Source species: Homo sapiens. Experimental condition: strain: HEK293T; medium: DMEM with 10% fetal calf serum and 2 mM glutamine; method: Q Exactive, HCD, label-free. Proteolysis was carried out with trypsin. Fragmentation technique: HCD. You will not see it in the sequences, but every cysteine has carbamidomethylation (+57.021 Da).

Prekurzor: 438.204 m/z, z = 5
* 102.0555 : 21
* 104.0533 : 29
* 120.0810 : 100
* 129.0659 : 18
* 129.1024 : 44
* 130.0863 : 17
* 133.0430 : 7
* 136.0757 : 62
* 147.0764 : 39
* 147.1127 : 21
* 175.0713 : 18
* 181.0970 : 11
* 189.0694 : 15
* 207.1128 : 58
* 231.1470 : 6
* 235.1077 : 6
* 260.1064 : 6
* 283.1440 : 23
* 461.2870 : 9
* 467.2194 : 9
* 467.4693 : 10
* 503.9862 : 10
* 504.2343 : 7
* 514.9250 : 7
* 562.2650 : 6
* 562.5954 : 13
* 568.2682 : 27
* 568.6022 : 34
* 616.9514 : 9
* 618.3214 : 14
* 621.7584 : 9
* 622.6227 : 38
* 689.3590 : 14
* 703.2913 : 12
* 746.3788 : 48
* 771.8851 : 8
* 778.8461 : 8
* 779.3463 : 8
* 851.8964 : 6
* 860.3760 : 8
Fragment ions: y_1+ at 147.1127, y_3+ at 461.2870, y_3++ at 231.1470, y_11++ at 771.8851, y_11+++ at 514.9250, y_12++ at 851.8964, y_12+++ at 568.2682, y_13+++ at 622.6227, b_2+ at 175.0713, y_1-H2O+ at 129.1024, y_1-NH3+ at 130.0863, a_2+ at 147.0764, internal-SF-CO at 207.1128, internal-SF at 235.1077, immonium E at 102.0555, immonium F at 120.0810, immonium C(cam) at 133.0430, immonium Y at 136.0757, y_12+++ M+1 at 568.6022
Putative IDs: {"SSFYCCKEHQRQDWKK": "90%"}
Share of listed intensity explained: 65%; Bond coverage: 6 of 15; Organism: Homo sapiens; Precursor neutral mass: 2185.984 Da; Stretches of unproven order: C6-D13, W14-K15